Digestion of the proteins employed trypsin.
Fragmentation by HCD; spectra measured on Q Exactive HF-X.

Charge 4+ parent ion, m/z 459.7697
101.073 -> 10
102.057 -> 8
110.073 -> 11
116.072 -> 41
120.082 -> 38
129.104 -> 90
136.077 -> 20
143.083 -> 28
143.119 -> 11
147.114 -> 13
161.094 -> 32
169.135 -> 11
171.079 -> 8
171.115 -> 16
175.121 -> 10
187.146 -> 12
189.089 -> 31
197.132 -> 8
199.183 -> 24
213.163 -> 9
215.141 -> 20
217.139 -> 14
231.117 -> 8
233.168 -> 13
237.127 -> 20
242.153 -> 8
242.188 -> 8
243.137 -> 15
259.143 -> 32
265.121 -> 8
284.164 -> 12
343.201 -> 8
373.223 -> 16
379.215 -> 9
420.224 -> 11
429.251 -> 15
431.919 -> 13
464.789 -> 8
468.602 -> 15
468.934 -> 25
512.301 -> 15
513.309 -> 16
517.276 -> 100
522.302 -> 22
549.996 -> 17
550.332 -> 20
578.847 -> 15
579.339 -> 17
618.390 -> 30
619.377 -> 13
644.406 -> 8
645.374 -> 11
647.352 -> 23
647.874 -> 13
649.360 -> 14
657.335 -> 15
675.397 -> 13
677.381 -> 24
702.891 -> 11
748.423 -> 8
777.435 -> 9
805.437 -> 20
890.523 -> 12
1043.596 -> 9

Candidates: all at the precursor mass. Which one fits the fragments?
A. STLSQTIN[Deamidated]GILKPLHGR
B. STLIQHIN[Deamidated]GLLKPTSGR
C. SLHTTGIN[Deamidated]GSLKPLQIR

Choice B (STLIQHIN[Deamidated]GLLKPTSGR). Count the b and y ions that match: 5 for A, 13 for B and 1 for C.

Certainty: 99%
Explained peaks:
ion	m/z
y1	175.12
y4	420.22
y5	517.28
y5^2	259.14
y6	645.37
y9^2	464.79
y10	1043.60
y10^2	522.30
y11^2	578.85
y12^3	431.92
y14^3	512.30
y15^3	550.00
b2	189.09
y13-17^2	702.89
b2-18	171.08
b3-18	284.16
a2	161.09
internal IQH	379.22
Q immonium	101.07
H immonium	110.07
y15^3 isotope	550.33